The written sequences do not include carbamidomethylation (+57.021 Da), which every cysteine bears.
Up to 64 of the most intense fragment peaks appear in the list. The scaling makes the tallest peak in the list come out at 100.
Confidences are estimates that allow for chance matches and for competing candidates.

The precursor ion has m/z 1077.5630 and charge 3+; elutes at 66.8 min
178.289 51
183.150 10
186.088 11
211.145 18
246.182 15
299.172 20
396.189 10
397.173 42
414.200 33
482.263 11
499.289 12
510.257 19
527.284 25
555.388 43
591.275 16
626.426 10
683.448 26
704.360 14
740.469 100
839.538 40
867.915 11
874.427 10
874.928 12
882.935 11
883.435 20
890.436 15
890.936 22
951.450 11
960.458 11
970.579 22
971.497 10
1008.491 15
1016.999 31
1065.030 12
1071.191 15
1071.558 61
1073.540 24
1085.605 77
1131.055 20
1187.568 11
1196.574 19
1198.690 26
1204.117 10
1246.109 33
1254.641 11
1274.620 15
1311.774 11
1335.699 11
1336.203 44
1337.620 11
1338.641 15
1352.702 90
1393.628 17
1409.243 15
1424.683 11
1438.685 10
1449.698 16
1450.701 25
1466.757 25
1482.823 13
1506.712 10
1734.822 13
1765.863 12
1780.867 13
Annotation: 740.469 is y8, 1352.702 is y27++, 1085.605 is y11, 1071.558 is precursor-H2O+++, 555.388 is y5, 397.173 is b4-NH3, 839.538 is y9, 1246.109 is b24++, 414.200 is b4, 1016.999 is b20++, 683.448 is y7, 1198.690 is y12, 527.284 is b5, 1466.757 is y29++, 1073.540 is b21++, 970.579 is y10, 1131.055 is b22++, 299.172 is b3, 510.257 is b5-NH3, 1196.574 is b23++, 211.145 is internal LP, 246.182 is y2, 1338.641 is b27++, 1008.491 is b20-NH3++, 1274.620 is b25++, 1409.243 is y28++, 1065.030 is b21-NH3++, 499.289 is a5, 1187.568 is b23-H2O++, 1254.641 is y25++, 186.088 is b2, 960.458 is b19++, 951.450 is b19-H2O++, 1311.774 is y13, 1204.117 is y24++, 396.189 is b4-H2O, 183.150 is internal LP-CO, 626.426 is y6, 971.497 is y19++
Peptide: QGIDLPVTGIAHSPDDTSDLIDMVGGAPLVVK
Confidence: almost certain
Theoretical neutral mass: 3229.6540 Da; Precursor mass error: +4.1 ppm; Intensity explained: 71%; Organism: Escherichia coli; Residues whose order the peaks leave open: Q1-G2, P6-V7, G9-S13, P14-D19, P28-V30, V31-K32

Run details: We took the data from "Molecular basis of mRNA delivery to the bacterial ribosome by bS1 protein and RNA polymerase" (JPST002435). In terms of species, the sample is from Escherichia coli. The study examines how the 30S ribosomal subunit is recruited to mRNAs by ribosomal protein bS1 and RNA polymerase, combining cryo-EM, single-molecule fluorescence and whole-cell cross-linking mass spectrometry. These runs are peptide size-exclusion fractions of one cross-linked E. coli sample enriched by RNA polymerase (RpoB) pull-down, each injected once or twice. Conditions of this sample: fraction: peptide SEC fraction 6. Protein cleavage by trypsin. MS/MS on Orbitrap Fusion Lumos, fragmentation by HCD.